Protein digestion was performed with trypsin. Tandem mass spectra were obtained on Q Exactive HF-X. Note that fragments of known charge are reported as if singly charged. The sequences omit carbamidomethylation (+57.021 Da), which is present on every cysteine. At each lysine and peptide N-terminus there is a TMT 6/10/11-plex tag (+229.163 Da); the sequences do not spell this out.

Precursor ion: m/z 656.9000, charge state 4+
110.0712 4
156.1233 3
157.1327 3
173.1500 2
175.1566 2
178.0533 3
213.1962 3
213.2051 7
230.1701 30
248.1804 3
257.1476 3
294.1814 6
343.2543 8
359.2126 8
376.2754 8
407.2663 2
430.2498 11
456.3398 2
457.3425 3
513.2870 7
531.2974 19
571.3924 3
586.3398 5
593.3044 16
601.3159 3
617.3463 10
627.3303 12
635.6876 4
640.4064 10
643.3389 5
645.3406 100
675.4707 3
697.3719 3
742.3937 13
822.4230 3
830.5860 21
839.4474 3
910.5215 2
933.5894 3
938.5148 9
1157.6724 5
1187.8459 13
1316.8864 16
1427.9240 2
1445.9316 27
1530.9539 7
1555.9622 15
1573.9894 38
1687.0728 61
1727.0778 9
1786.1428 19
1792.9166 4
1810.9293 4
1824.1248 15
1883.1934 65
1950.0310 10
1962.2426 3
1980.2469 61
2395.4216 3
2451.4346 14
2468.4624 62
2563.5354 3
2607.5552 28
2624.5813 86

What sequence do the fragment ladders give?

Precursor at m/z 656.9000 and 4+, hence neutral mass 2623.571 Da.

y series, reading in from the C-terminus, initial value water plus a proton (19.018):
y1 376.2754: +357.2576 = K(+229.16)
y3 830.5860: +454.3106 = maybe K(+229.16) + P; order not shown
y4 1187.8459: +357.2599 = K(+229.16)
y5 1316.8864: +129.0405 = E
y6 1445.9316: +129.0452 = E
y7 1573.9894: +128.0578 = Q
y8 1687.0728: +113.0834 = L/I
y9 1786.1428: +99.0700 = V
y10 1883.1934: +97.0506 = P
y11 1980.2469: +97.0535 = P
From: last y ion; to: whole peptide (MH+); difference: 644.33 = unidentified residues

b ladder, read from the N-terminal end, beginning with a proton (1.007):
b1 359.2126: +358.2053 = E with the terminal +229.16
b2 430.2498: +71.0372 = A
b3 531.2974: +101.0476 = T
b4 645.3406: +114.0432 = N
b5 742.3937: +97.0531 = P
b6 839.4474: +97.0537 = P
b7 938.5148: +99.0674 = V

Sequence with mass gaps: EATNPPVLQEEK(454.3106 Da)K. L stands for leucine or isoleucine, which have the same mass.

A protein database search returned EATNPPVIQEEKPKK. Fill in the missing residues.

454.3106: PK[TMT6plex], 454.311 by calculation
Its calculated mass is 2623.572 Da, and the precursor gives 2623.571.

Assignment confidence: very strong
Identified fragments:
m/z 376.28: y1
m/z 830.59: y3
m/z 1187.85: y4
m/z 1316.89: y5
m/z 1445.93: y6
m/z 1573.99: y7
m/z 1687.07: y8
m/z 1786.14: y9
m/z 1883.19: y10
m/z 1980.25: y11
m/z 359.21: b1
m/z 430.25: b2
m/z 531.30: b3
m/z 645.34: b4
m/z 742.39: b5
m/z 839.45: b6
m/z 938.51: b7
m/z 1427.92: y6-H2O
m/z 933.59: y10-NH3^2+
m/z 1962.24: y11-H2O
m/z 513.29: b3-H2O
m/z 627.33: b4-H2O
m/z 822.42: b6-NH3
m/z 617.35: a4
m/z 910.52: a7
m/z 2624.58: prec
m/z 294.18: int. PPV
m/z 407.27: int. PPVI
m/z 230.17: tag ion